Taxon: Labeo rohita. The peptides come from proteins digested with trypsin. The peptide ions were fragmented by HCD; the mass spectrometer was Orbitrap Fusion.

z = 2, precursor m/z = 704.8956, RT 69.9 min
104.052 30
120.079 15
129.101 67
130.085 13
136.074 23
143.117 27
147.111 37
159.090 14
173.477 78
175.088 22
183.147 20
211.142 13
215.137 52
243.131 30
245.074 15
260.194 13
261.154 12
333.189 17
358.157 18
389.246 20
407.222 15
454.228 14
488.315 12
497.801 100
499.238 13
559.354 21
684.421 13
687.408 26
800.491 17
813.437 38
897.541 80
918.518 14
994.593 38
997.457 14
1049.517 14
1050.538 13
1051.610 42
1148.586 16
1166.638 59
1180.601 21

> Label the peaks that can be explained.
389.246 -> y3 +LTR, 488.315 -> y4 +V, 559.354 -> y5 +A, 687.408 -> y6 +Q, 800.491 -> y7 +L, 897.541 -> y8 +P, 994.593 -> y9 +P, 497.801 -> y9^2, 1051.610 -> y10 +G, 1166.638 -> y11 +D, 243.131 -> b2 +LE, 358.157 -> b3 +D, 215.137 -> a2, 183.147 -> internal PL-CO, 211.142 -> internal PL, 245.074 -> internal ED

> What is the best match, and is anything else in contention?
LEDGPPLQAVLTR (firm, 99%)